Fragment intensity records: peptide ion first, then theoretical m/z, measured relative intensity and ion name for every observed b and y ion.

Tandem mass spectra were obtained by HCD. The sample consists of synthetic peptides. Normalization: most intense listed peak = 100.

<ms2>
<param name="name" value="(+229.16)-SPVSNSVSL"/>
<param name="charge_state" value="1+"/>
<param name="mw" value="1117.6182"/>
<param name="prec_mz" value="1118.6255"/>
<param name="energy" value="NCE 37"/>
<masses>219.134 317.202 414.255 513.323 600.355 714.398 801.430 802.430 900.499 987.531</masses>
<heights>4.0 100.0 9.0 47.0 29.0 43.0 48.0 4.0 15.0 7.0</heights>
<ann>"y2" "b1" "b2" "b3" "b4" "b5" "b6" "y8" "b7" "b8"</ann>
</ms2>

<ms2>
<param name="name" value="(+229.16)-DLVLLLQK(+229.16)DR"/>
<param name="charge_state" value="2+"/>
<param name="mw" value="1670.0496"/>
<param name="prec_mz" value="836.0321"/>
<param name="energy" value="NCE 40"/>
<masses>175.119 290.146 345.197 444.777 458.281 501.319 557.350 557.861 607.395 647.404 663.937 670.434 691.463 748.976 775.462 783.518 888.546 896.602 1001.630 1024.660 1114.715 1213.783 1326.867 1496.945</masses>
<heights>50.0 5.0 100.0 1.0 70.0 3.0 67.0 2.0 2.0 6.0 16.0 54.0 5.0 22.0 10.0 37.0 20.0 15.0 25.0 7.0 34.0 22.0 28.0 20.0</heights>
<ann>"y1" "y2" "b1" "y5^2" "b2" "y6^2" "b3" "y7^2" "y8^2" "y3" "y9^2" "b4" "b8^2" "b9^2" "y4" "b5" "y5" "b6" "y6" "b7" "y7" "y8" "y9" "b9"</ann>
</ms2>

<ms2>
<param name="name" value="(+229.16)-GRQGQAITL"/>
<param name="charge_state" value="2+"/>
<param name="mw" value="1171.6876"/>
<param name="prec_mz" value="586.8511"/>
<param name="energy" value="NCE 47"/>
<masses>132.102 233.150 287.192 314.690 378.719 414.238 443.293 470.780 628.373 756.431 827.469</masses>
<heights>23.4 40.4 6.4 34.0 100.0 51.1 23.4 8.5 29.8 31.9 14.9</heights>
<ann>"y1" "y2" "b1" "b4^2" "b5^2" "b6^2" "b2" "b7^2" "b4" "b5" "b6"</ann>
</ms2>

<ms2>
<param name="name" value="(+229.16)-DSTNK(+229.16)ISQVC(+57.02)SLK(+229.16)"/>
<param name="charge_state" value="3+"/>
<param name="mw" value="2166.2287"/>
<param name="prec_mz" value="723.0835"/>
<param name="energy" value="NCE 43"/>
<masses>345.197 376.276 432.229 489.360 502.792 533.277 559.335 576.392 602.851 647.320 666.880 716.414 736.422 796.429 835.491 839.945 963.549 1004.578 1050.582</masses>
<heights>50.0 100.0 12.0 19.0 31.0 7.0 13.0 22.0 18.0 17.0 23.0 8.0 29.0 5.0 10.0 3.0 6.0 6.0 14.0</heights>
<ann>"b1" "y1" "b2" "y2" "b5^2" "b3" "b6^2" "y3" "b7^2" "b4" "b8^2" "b9^2" "y4" "b10^2" "y5" "b11^2" "y6" "b5" "y7"</ann>
</ms2>

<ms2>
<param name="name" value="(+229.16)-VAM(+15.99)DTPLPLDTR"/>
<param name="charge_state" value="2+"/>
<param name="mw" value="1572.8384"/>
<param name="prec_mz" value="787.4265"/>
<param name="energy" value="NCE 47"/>
<masses>175.119 276.167 329.239 391.194 400.276 601.330 662.338 763.386 811.467 912.515 1027.542</masses>
<heights>23.0 100.0 23.0 2.0 15.0 5.0 2.0 1.0 10.0 6.0 1.0</heights>
<ann>"y1" "y2" "b1" "y3" "b2" "y5" "b4" "b5" "y7" "y8" "y9"</ann>
</ms2>

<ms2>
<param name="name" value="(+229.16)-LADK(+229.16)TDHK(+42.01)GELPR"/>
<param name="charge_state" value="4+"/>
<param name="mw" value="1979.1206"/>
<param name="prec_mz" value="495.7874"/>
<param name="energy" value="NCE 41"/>
<masses>175.119 272.172 343.254 371.216 385.256 413.908 414.291 439.746 443.792 470.610 489.617 494.316 514.298 529.318 532.631 551.829 571.320 602.677 620.359 741.425 878.484 1102.651</masses>
<heights>9.0 14.0 7.0 2.0 17.0 3.0 4.0 4.0 8.0 1.0 3.0 5.0 7.0 16.0 3.0 100.0 64.0 1.0 15.0 24.0 2.0 2.0</heights>
<ann>"y1" "y2" "b1" "y6^2" "y3" "b7^3" "b2" "y7^2" "b4^2" "b8^3" "b9^3" "b5^2" "y4" "b3" "b10^3" "b6^2" "y5" "b12^3" "b7^2" "y6" "y7" "b6"</ann>
</ms2>

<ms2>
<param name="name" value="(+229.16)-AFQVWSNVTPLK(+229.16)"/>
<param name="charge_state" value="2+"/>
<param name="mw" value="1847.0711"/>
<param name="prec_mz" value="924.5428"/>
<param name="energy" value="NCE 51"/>
<masses>301.207 376.276 448.276 489.360 576.334 586.413 675.403 687.460 861.482 948.514 1062.557</masses>
<heights>100.0 32.0 74.0 8.0 92.0 18.0 21.0 2.0 4.0 3.0 2.0</heights>
<ann>"b1" "y1" "b2" "y2" "b3" "y3" "b4" "y4" "b5" "b6" "b7"</ann>
</ms2>